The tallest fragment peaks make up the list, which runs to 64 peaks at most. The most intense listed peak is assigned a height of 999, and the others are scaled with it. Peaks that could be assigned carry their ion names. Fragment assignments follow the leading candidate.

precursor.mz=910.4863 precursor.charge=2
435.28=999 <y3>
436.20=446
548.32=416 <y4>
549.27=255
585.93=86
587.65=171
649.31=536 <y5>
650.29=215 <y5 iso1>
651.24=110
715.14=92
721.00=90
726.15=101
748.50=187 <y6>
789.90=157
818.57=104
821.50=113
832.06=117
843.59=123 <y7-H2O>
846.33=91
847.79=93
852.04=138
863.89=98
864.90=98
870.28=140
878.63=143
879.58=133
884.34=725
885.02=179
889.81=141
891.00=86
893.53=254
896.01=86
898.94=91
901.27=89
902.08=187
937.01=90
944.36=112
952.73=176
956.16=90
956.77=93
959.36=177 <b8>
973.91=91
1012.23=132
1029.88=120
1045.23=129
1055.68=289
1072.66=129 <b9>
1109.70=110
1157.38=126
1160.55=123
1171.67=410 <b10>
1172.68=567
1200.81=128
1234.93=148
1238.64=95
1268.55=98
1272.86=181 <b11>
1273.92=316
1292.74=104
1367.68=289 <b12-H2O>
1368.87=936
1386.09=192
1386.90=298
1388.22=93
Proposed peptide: (+42.01)-SLLNLC(+57.02)DTLVTLPYR, 98%
PTMs: acetylation on the N-terminus and carbamidomethylation on C6
Explained intensity: 28%
Cleavages seen: 5 of 14
Protein: Oligosaccharyl transferase complex (PAPYR_5328, A0ABQ8UNB0)
Protein positions: 2-16
Species: Paratrimastix pyriformis
Residues the ladder does not order: S1-T8, P13-R15

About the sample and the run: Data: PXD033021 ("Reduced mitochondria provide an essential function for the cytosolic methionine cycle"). The sample comes from Paratrimastix pyriformis. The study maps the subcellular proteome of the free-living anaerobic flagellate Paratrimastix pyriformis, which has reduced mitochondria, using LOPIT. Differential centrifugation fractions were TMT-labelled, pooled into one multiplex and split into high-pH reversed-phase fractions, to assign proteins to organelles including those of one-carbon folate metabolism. Experimental condition: material: cells; tmt channels: differential centrifugation subcellular fractions (LOPIT). Enzyme: trypsin. Instrument: Orbitrap Fusion; fragmentation: CID. MS2 resolution: low (0.5 m/z tolerance).